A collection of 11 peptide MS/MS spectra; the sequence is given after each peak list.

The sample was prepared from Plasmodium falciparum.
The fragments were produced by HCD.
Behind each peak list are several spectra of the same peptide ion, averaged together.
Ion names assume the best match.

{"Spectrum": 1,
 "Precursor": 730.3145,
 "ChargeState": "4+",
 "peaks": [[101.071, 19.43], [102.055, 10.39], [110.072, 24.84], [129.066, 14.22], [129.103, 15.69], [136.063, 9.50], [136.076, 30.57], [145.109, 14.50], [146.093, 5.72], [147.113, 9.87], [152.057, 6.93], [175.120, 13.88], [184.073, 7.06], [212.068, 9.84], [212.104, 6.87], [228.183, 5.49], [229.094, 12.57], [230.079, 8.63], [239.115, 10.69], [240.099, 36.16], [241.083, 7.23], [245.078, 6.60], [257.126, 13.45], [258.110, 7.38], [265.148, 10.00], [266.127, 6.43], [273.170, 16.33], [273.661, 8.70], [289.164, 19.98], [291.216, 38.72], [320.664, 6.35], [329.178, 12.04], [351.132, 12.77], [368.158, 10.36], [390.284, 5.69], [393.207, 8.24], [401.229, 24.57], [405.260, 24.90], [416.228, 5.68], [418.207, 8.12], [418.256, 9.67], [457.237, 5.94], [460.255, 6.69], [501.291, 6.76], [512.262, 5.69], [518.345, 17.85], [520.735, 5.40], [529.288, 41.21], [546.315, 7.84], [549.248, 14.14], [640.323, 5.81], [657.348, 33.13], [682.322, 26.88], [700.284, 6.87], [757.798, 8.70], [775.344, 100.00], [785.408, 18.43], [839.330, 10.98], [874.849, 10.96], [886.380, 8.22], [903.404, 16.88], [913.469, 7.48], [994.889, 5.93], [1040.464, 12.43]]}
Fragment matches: Imm-Q 101.071, Imm-E 102.055, Imm-H 110.072, Imm-Y 136.076, tag ion 145.109, y1 175.120, int QE-H2O 240.099, int DE 245.078, int QQ 257.126, int QE 258.110, int HQ 266.127, b1 273.170, y3 289.164, b2 401.229, y4 418.207, a3 501.291, b3-NH3 512.262, y9^2 520.735, b3 529.288, y5 549.248, b4-NH3 640.323, b4 657.348, y12^2 700.284, y13^2 757.798, y7 775.344, b5 785.408, y14^2 839.330, y15^2 874.849, y8-NH3 886.380, y8 903.404, b6 913.469, y17-NH3^2 994.889, y9 1040.464
Proposed sequence: [+144.1021]-QQQQQQQEAYDDEDHQPEMEGGR, 0.99
Order not fixed by the main ion series: Q7-E8, D12-D14, P17-E18

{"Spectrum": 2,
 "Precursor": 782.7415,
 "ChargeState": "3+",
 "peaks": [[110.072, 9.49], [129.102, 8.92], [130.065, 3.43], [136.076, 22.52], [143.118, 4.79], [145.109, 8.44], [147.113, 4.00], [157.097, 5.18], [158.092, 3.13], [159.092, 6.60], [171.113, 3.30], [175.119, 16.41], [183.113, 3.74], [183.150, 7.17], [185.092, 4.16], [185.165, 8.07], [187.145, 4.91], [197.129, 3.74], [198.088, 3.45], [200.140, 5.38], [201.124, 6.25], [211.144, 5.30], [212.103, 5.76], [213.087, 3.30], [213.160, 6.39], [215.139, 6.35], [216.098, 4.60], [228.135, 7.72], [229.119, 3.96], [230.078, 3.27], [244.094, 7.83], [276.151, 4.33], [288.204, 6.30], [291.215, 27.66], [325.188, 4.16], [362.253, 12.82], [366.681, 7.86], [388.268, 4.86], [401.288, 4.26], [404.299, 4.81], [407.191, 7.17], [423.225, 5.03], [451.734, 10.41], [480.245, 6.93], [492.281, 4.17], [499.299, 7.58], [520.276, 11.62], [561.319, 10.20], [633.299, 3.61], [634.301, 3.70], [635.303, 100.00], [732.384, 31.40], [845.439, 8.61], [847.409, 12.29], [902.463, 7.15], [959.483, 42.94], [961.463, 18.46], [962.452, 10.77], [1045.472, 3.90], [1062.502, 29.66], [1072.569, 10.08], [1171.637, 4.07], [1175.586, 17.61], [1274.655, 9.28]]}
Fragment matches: int LG-CO 143.118, tag ion 145.109, y1-NH3 158.092, int LG 171.113, y1 175.119, int PL-CO 183.150, int DP-CO 185.092, int IV-CO 185.165, int IT-CO 187.145, int IT-H2O 197.129, int TN-H2O 198.088, int LD-CO 201.124, int PL 211.144, int DP 213.087, int IV 213.160, int IT 215.139, int TN 216.098, int LGG 228.135, int LD 229.119, int ND 230.078, b1 276.151, y2 288.204, int PLGG 325.188, y3 401.288, b2 407.191, a3 492.281, b3 520.276, y4 561.319, b4 635.303, y6 732.384, b6 845.439, y7 847.409, b7 902.463, b8 959.483, y8 961.463, y8 iso1 962.452, y9-NH3 1045.472, y9 1062.502, b9 1072.569, b10 1171.637, y10 1175.586, y11 1274.655
Proposed sequence: [+144.1021]-MMLDPLGGIVITNDGNC[+57.0215]ILR, 0.99
Order not fixed by the main ion series: P5-L6, G15-N16

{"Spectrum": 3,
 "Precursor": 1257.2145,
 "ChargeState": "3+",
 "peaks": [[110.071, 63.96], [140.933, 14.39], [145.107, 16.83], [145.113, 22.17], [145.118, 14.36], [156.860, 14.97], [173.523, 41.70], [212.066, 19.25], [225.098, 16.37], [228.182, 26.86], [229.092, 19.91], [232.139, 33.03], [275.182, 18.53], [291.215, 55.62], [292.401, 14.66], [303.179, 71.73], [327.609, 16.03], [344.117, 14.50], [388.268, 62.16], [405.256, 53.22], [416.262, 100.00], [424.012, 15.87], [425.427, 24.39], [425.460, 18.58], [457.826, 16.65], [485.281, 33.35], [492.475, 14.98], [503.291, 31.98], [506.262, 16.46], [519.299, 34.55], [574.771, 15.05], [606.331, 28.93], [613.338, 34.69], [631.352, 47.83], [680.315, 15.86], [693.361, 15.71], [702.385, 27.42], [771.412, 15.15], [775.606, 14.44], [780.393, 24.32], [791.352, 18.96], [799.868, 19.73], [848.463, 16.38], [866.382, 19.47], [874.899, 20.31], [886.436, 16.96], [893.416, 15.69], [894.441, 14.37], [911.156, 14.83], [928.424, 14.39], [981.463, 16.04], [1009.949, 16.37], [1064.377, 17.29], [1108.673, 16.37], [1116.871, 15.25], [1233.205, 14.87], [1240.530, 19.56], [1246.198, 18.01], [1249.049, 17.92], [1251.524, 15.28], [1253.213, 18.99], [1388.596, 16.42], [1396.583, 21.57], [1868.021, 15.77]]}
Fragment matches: Imm-H 110.071, tag ion 145.107, int NN 229.092, b1 232.139, a2 275.182, y1 291.215, b2 303.179, a3 388.268, y2 405.256, b3 416.262, b4-H2O 485.281, b4 503.291, y3 519.299, y4 606.331, b5-H2O 613.338, b5 631.352, y5 693.361, b6 702.385, b7-H2O 771.412, y6 780.393, b14-NH3^2 791.352, b14^2 799.868, b8-NH3 886.436, y7 894.441, y8 981.463, precursor-NH3^3 1251.524
Proposed sequence: [+144.1021]-SALSQASNNNTNDHMSSSNNNNNNNSNSSSNNK[+144.1021], 0.90
Order not fixed by the main ion series: S7-H14, M15-N25

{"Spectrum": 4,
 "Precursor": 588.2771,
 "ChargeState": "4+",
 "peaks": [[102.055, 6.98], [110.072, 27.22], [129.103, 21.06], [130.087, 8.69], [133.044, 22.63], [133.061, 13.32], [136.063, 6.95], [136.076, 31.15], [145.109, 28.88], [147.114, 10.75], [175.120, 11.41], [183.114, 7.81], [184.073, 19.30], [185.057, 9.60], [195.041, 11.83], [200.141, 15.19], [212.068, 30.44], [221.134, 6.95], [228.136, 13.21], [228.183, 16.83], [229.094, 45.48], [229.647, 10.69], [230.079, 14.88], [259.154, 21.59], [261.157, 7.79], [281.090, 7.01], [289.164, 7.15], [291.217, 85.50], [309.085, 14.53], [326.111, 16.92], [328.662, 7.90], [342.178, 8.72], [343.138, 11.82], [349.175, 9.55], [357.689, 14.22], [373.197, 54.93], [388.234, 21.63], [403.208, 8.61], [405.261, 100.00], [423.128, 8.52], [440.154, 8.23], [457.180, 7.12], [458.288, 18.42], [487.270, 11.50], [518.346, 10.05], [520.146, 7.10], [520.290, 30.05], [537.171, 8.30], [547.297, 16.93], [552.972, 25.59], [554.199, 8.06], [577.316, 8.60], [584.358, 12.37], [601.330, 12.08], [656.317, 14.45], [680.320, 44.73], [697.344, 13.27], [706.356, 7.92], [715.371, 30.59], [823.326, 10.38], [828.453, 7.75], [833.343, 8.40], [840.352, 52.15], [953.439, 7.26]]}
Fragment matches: Imm-C(cam) 133.044, tag ion 145.109, b1 259.154, y1 291.217, int NIN 342.178, int NNN 343.138, b2 373.197, y2-NH3 388.234, y2 405.261, int NNNN 457.180, a3 458.288, y3 520.290, y4 680.320, b5-NH3 697.344, y5-NH3 823.326, y5 840.352, y6 953.439
Proposed sequence: [+144.1021]-NNINNINNNNNIC[+57.0215]C[+57.0215]DNK[+144.1021], 0.99
Order not fixed by the main ion series: I3-N11

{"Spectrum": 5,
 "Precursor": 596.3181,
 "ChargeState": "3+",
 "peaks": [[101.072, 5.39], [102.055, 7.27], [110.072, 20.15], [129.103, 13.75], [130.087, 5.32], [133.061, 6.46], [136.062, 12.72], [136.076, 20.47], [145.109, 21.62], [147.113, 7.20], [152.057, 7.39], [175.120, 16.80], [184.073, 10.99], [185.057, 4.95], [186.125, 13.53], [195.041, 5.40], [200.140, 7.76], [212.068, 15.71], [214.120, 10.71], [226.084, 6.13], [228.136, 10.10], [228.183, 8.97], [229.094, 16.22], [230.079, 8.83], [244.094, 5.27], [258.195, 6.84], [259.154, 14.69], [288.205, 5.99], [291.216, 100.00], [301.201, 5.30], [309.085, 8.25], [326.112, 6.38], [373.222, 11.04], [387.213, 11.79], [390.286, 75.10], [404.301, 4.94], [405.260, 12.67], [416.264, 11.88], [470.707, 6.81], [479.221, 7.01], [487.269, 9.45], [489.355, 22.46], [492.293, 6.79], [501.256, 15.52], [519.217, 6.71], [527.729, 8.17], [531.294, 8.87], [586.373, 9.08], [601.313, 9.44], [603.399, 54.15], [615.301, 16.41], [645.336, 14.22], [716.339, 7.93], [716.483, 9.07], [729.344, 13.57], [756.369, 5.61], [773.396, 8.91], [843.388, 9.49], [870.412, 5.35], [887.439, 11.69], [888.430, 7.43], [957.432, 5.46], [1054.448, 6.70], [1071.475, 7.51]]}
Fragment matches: Imm-Q 101.072, tag ion 145.109, int NV-CO 186.125, int NI-CO 200.140, int NV 214.120, int NI 228.136, int NN 229.094, b1 259.154, y1 291.216, b2 387.213, y2 390.286, y3 489.355, b3 501.256, y4-NH3 586.373, y4 603.399, b4 615.301, y5 716.483, b5 729.344, b6 843.388, b7 957.432, b8-NH3 1054.448, b8 1071.475
Proposed sequence: [+144.1021]-NQNNNNNNINVVK[+144.1021], 0.99
Order not fixed by the main ion series: none

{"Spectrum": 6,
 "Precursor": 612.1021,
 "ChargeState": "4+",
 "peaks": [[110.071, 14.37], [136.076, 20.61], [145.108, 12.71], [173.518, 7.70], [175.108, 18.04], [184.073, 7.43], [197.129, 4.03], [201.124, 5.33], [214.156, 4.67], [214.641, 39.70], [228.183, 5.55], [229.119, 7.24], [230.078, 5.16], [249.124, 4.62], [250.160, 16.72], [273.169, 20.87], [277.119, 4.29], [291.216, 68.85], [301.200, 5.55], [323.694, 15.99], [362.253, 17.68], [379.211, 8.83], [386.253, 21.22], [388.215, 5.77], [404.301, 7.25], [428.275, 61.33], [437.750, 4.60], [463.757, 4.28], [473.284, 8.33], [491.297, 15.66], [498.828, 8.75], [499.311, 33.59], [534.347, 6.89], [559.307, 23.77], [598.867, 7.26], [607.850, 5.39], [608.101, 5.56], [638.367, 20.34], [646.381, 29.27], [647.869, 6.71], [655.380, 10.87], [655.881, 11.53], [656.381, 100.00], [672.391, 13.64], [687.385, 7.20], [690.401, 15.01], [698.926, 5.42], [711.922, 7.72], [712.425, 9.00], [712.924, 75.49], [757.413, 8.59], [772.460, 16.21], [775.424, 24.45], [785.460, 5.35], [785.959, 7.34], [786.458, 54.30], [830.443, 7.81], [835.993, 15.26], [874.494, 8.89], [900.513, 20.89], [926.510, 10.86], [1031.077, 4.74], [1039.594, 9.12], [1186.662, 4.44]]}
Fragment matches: Imm-H 110.071, tag ion 145.108, int DL-CO 201.124, y2^2 214.641, int DL 229.119, int EF-CO 249.124, y3^2 250.160, b1 273.169, int EF 277.119, y1 291.216, y4^2 323.694, y5-H2O^2 379.211, b2 386.253, y5^2 388.215, y2 428.275, y6^2 437.750, int K[+144.1021]AE 473.284, b6^2 498.828, y3 499.311, b7^2 534.347, b8^2 598.867, precursor-NH3^4 607.850, precursor-NH3^4 iso1 608.101, y4 646.381, b9-NH3^2 647.869, b9^2 656.381, y15^3 687.385, b10^2 712.924, y5-H2O 757.413, y5 775.424, b11^2 786.458, b12^2 835.993, y6 874.494, b13^2 900.513
Proposed sequence: [+144.1021]-QLPLQK[+144.1021]AEDLFVEFAHK[+144.1021], 0.99
Order not fixed by the main ion series: P3-K6

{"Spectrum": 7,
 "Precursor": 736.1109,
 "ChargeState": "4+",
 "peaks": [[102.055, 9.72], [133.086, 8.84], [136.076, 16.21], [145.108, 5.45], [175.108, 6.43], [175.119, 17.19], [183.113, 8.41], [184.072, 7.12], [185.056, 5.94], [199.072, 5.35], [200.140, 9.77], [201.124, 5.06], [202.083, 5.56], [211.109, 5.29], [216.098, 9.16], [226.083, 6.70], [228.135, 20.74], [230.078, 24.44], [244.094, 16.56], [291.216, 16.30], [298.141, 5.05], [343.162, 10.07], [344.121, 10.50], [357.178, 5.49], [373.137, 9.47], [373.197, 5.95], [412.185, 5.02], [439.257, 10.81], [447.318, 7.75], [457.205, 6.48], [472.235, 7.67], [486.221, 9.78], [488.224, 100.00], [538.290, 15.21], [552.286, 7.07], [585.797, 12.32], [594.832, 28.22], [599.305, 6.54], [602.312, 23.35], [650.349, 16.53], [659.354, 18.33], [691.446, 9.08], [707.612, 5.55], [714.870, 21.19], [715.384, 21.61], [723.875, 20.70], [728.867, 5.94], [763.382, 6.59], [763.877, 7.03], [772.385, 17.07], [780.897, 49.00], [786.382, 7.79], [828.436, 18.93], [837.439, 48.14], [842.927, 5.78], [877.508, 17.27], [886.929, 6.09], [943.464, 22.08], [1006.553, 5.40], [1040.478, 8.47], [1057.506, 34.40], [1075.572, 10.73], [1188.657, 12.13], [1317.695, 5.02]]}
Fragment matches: Imm-E 102.055, tag ion 145.108, y1 175.119, int LN-CO 200.140, int ND-CO 202.083, int NE-CO 216.098, int NE-H2O 226.083, int LN 228.135, int ND 230.078, int NE 244.094, int NDI 343.162, int NDN 344.121, int LNE 357.178, int NEE 373.137, b2 373.197, y6^2 439.257, y2 447.318, int LNDN 457.205, int LNEE 486.221, b3 488.224, y8-H3PO4^2 538.290, y9-H3PO4^2 594.832, y10-H3PO4^2 659.354, y4 691.446, y11-H3PO4^2 723.875, y12-H3PO4^2 780.897, b6 828.436, y13-H3PO4^2 837.439, y6 877.508, b7 943.464, y7 1006.553, b8-NH3 1040.478, b8 1057.506, y8-H3PO4 1075.572, y9-H3PO4 1188.657, y10-H3PO4 1317.695
Proposed sequence: [+144.1021]-NNDILNDNILNEELS[+79.9663]EGEMIK[+144.1021]R, 0.99
Order not fixed by the main ion series: N1-N2, I4-N6, I9-S15, G17-E18, M19-I20

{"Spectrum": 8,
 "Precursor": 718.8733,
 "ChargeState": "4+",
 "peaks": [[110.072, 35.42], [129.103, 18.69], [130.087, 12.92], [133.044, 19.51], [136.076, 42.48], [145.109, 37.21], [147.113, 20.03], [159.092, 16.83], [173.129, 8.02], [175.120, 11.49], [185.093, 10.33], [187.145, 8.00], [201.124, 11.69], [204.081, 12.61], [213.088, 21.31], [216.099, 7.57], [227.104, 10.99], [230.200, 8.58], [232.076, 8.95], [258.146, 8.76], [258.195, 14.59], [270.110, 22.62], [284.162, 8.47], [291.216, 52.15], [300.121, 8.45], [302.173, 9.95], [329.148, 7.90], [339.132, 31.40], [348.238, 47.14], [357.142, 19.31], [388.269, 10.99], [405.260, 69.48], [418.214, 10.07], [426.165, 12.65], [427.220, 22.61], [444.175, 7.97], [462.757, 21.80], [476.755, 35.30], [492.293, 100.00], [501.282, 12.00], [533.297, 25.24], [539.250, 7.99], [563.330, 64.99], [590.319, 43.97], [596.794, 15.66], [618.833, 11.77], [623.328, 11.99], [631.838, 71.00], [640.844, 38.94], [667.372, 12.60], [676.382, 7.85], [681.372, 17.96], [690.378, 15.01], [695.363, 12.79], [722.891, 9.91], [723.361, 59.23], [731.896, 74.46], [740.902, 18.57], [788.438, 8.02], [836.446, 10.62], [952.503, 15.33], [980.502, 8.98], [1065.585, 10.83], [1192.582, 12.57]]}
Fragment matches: Imm-H 110.072, Imm-C(cam) 133.044, tag ion 145.109, int TV-CO 173.129, int SP 185.093, int TV 201.124, int C[+57.0215]A-CO 204.081, int PD 213.088, int NT 216.099, int C[+57.0215]A 232.076, int TGV 258.146, int PDG 270.110, int TVT-H2O 284.162, y1 291.216, int SPD 300.121, int TVT 302.173, y2 348.238, int SPDG 357.142, y3 405.260, b7-H2O^2 418.214, b7^2 427.220, b8^2 476.755, y4 492.293, b3 501.282, b9^2 533.297, y5 563.330, b10^2 590.319, y11^2 596.794, b11-H2O^2 631.838, b11^2 640.844, a5 667.372, b12-H2O^2 681.372, b12^2 690.378, b5 695.363, y6 723.361, b13-H2O^2 731.896, b13^2 740.902, b14-H2O^2 788.438, y7 836.446, b8 952.503, y9 980.502, b9 1065.585, y11 1192.582
Proposed sequence: [+144.1021]-NLEGHTGVLNTVTISPDGSLC[+57.0215]ASGGK[+144.1021], 0.99
Order not fixed by the main ion series: N1-E3, G4-H5, T6-G7, I14-S15, P16-D17, G18-S19

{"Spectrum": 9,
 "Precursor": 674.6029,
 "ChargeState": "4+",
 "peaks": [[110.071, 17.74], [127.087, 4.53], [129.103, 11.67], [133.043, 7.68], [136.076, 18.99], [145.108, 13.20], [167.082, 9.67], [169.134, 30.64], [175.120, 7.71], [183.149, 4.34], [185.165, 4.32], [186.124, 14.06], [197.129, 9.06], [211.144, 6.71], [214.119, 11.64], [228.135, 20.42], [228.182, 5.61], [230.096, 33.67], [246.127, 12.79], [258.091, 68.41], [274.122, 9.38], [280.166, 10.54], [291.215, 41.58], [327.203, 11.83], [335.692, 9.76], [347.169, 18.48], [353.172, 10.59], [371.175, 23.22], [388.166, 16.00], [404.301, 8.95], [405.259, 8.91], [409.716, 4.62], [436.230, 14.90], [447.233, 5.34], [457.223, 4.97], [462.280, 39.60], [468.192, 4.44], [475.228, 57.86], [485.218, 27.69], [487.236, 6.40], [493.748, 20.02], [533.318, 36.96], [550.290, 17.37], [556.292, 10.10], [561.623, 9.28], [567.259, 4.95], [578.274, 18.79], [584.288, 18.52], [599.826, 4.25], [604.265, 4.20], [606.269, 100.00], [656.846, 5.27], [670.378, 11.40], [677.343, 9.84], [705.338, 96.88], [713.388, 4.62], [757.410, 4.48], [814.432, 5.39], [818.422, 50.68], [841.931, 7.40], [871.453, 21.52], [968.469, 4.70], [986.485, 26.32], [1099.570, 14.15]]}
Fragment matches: Imm-H 110.071, Imm-C(cam) 133.043, tag ion 145.108, int PV-CO 169.134, int LP-CO 183.149, int NV-CO 186.124, int PV 197.129, int LP 211.144, int NV 214.119, int LN 228.135, int PC[+57.0215]-CO 230.096, int C[+57.0215]L-CO 246.127, int PC[+57.0215] 258.091, int C[+57.0215]L 274.122, y1 291.215, int LNV 327.203, y5^2 335.692, b2 347.169, int PC[+57.0215]L 371.175, int C[+57.0215]LN 388.166, y2 405.259, y8^2 436.230, a3 447.233, y3 462.280, b3 475.228, int PC[+57.0215]LN 485.218, int C[+57.0215]LNV 487.236, y4 533.318, a4 578.274, int PC[+57.0215]LNV 584.288, b4 606.269, y5 670.378, a5 677.343, b5 705.338, y6 757.410, y7 814.432, b6 818.422, y8 871.453, y9-NH3 968.469
Proposed sequence: [+144.1021]-SDQMVLPVPC[+57.0215]LNVINGGSHAGNK[+144.1021], 0.99
From protein: Enolase (ENO, Q8IJN7) | Order not fixed by the main ion series: S1-D2, P7-N15

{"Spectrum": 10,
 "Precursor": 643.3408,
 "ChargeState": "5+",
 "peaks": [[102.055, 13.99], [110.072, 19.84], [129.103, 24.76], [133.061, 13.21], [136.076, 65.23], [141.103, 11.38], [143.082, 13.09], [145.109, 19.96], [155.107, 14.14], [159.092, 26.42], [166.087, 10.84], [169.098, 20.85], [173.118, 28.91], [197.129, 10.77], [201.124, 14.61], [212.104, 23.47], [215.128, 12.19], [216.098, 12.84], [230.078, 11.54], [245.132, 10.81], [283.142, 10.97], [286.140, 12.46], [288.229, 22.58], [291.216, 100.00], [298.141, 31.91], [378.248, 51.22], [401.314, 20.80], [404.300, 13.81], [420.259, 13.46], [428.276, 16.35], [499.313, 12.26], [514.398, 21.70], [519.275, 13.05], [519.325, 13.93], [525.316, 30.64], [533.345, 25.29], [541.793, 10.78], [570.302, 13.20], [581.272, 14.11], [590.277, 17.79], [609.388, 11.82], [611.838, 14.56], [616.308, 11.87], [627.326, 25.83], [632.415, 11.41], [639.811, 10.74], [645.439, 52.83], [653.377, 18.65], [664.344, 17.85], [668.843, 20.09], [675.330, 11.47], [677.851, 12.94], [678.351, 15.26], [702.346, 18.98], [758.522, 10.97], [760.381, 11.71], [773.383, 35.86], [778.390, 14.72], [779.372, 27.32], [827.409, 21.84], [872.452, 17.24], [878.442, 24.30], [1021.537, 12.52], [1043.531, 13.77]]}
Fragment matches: Imm-E 102.055, tag ion 145.109, int ADV 286.140, y1 291.216, int PAE 298.141, y2 378.248, b3 519.275, y3 525.316, y5 653.377, b6-H2O 760.381, b6 778.390, y9 1043.531
Proposed sequence: [+144.1021]-NM[+15.9949]ITGTSQADVALLVVPAEVGGFEGAFSK[+144.1021], 0.90
Order not fixed by the main ion series: N1-I3, T4-T6, S7-V20, G21-E24, G25-A26

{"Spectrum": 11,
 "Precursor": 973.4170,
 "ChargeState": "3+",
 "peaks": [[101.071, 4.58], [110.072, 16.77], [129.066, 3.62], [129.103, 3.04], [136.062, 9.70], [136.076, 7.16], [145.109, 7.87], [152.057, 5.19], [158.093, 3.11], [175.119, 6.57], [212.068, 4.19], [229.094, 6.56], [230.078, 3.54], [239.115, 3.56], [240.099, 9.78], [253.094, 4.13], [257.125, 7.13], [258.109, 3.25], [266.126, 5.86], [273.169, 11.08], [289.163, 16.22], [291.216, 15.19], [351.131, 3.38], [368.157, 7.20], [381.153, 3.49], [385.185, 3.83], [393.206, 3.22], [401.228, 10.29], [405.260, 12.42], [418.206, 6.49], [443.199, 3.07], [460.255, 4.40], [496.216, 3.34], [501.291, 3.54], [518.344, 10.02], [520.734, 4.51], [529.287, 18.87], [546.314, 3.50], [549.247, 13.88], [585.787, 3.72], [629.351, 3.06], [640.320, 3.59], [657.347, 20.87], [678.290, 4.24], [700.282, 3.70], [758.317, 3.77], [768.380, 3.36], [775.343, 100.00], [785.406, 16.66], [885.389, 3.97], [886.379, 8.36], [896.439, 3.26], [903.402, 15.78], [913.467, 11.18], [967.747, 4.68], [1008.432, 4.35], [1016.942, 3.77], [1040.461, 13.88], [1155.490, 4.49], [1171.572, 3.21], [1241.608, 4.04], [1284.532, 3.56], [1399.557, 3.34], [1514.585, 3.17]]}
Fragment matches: Imm-Q 101.071, Imm-H 110.072, Imm-Y 136.076, tag ion 145.109, y1-NH3 158.093, y1 175.119, int QE-H2O 240.099, int DH 253.094, int QQ 257.125, int QE 258.109, int HQ 266.126, b1 273.169, y3 289.163, int DHQ 381.153, int QQQ 385.185, b2 401.228, y4 418.206, y8-H2O^2 443.199, a3 501.291, y9^2 520.734, b3 529.287, y5 549.247, a4 629.351, b4-NH3 640.320, b4 657.347, y6 678.290, y12^2 700.282, y7-NH3 758.317, b5-NH3 768.380, y7 775.343, b5 785.406, y8-H2O 885.389, y8-NH3 886.379, b6-NH3 896.439, y8 903.402, b6 913.467, precursor-NH3^3 967.747, b15^2 1008.432, y9 1040.461, y10 1155.490, b9 1241.608, y11 1284.532, y12 1399.557, y13 1514.585
Proposed sequence: [+144.1021]-QQQQQQQEAYDDEDHQPEMEGGR, 0.99
Order not fixed by the main ion series: Q7-A9